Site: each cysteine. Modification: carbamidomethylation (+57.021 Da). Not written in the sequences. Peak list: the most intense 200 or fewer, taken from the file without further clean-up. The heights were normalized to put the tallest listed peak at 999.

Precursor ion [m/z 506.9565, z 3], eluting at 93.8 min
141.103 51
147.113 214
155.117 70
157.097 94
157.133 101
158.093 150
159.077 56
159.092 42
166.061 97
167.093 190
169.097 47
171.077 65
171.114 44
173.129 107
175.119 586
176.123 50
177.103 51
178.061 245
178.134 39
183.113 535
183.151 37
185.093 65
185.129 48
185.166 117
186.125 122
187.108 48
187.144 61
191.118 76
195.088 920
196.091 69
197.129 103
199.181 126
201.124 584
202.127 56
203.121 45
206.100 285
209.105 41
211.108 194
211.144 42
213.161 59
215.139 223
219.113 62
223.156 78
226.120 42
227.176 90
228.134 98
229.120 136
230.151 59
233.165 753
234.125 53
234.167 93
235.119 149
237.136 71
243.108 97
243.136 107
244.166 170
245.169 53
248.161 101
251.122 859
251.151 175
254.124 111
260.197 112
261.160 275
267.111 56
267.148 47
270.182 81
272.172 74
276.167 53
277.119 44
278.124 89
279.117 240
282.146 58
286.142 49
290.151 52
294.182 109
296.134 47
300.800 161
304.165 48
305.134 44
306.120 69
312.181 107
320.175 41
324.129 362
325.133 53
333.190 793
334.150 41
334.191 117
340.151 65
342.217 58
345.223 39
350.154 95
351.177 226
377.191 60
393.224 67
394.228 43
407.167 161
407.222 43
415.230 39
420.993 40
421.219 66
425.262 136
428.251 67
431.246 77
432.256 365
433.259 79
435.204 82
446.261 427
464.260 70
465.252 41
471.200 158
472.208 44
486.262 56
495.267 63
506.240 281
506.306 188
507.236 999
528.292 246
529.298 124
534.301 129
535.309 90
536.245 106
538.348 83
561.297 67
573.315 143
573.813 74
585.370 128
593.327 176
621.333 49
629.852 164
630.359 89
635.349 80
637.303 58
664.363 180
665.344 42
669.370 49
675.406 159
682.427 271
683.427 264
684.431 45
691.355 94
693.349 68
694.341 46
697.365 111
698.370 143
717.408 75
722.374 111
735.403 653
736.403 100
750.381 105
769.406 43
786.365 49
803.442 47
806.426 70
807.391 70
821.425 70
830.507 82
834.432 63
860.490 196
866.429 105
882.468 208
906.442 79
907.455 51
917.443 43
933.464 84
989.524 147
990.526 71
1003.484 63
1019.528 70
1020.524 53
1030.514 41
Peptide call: FLLGVEGQHLLHR
Assignment confidence: high
Alternative assignments: -
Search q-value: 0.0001
Protein match: Poly [ADP-ribose] polymerase (Parp10, A0A8I6AH37)
Residues: 505-517
Residues the ladder does not order: F1-L2, G4-V5, G7-Q8
Peaks accounted for:
y1-NH3 158.093
y1 175.119
y1 isotope 176.123
a2 233.165
a2 isotope 234.167
b2 261.160
y2 312.181
y3 425.262
y8-H2O++ 486.262
y8++ 495.267
y4 538.348
y10++ 573.315
y10++ isotope 573.813
y11-NH3++ 621.333
y11++ 629.852
y11++ isotope 630.359
b12-NH3++ 664.363
y5 675.406
y7 860.490
y8 989.524
y8 isotope 990.526
Probably co-isolated: NVHINDNVLHSAFEVGTR [z=4] - y2 276.167, y3 333.190, b3 351.177, y4 432.256, b4 464.260, y5 561.297, b8 906.442, b9 1019.528

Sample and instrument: Species: Rattus norvegicus. The sample: strain: Sprague-Dawley; material: liver; treatment: disulfiram; dose: 100 mg/kg body weight; medium: standard diet; time: 12 weeks. Digestion of the proteins employed trypsin. Spectra from Q Exactive, fragmentation method HCD.